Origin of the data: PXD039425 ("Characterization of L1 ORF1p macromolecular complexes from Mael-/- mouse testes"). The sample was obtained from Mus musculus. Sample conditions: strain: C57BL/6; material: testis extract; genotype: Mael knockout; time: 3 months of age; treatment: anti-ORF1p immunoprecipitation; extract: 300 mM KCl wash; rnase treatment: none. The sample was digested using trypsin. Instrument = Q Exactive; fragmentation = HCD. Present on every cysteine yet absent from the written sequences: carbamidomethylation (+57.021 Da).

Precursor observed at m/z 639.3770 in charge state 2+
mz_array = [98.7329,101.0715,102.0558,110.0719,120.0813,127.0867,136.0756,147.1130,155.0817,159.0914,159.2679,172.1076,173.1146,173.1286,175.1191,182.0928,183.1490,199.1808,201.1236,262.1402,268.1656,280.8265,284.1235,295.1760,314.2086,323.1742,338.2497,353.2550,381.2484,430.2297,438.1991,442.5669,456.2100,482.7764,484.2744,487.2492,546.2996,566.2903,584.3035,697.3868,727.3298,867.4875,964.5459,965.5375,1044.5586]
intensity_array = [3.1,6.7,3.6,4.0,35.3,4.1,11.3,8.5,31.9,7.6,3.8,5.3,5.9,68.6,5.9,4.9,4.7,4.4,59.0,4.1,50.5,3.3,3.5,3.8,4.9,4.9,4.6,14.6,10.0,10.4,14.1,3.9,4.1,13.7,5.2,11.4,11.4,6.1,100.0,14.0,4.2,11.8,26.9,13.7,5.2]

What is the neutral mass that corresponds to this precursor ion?
Computed: 1276.739 Da. Method: (m/z − 1.00728) × 2.

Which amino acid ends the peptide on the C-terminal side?
K, lysine.

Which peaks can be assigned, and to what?
147.1130 y1+, 262.1402 y2+, 430.2297 y4+, 487.2492 y5+, 584.3035 y6+, 697.3868 y7+, 867.4875 y9+, 964.5459 y10+, 482.7764 y10++, 201.1236 b2+, 314.2086 b3+, 566.2903 y6-H2O+, 173.1286 a2+, 127.0867 internal PG-CO, 155.0817 internal PG, 268.1656 internal LPG, 284.1235 internal PAD, 323.1742 internal PGPA, 381.2484 internal LLPG, 438.1991 internal PGPAD

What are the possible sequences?
SLLPGLLPGPADK - 99%

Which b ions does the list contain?
b2 and b3.